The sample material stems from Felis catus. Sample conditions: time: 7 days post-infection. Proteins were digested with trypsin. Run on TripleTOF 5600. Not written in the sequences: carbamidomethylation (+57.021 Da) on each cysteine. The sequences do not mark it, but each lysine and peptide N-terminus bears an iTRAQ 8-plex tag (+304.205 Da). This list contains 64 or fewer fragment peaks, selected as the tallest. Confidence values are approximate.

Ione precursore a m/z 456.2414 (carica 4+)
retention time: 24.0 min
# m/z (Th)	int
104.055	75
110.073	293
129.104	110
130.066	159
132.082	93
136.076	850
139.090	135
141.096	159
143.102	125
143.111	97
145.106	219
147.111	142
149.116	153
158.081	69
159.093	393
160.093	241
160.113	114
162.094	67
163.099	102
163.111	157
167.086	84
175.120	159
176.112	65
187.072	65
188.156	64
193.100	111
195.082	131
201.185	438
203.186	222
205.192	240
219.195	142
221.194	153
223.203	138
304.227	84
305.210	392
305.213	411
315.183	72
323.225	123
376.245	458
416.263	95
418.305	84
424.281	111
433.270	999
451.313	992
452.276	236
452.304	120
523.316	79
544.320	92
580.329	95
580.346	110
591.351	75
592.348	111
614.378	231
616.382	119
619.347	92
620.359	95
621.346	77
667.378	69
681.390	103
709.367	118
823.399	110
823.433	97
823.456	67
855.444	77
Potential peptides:
#1 FVDPGFSSHQAVAR [0.90]
Modifications: only the fixed ones
Chemical formula: C75[13C]7H124N23[15N]O23
Monoisotopic mass: 1820.9476 Da
Precursor error: -6.1 ppm
Explained intensity: 13%
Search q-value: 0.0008
Protein: N-acetylated alpha-linked acidic dipeptidase like 1 (NAALADL1, A0ABI8AR90)
Position in protein: 562-575
Organism: Felis catus
Precursor neutral mass: 1820.936 Da
Labelled peaks:
305.213,tag ion
110.073,imm H
452.276,b1
175.120,y1
424.281,a1
681.390,y6
416.263,y4
544.320,y5
855.444,y8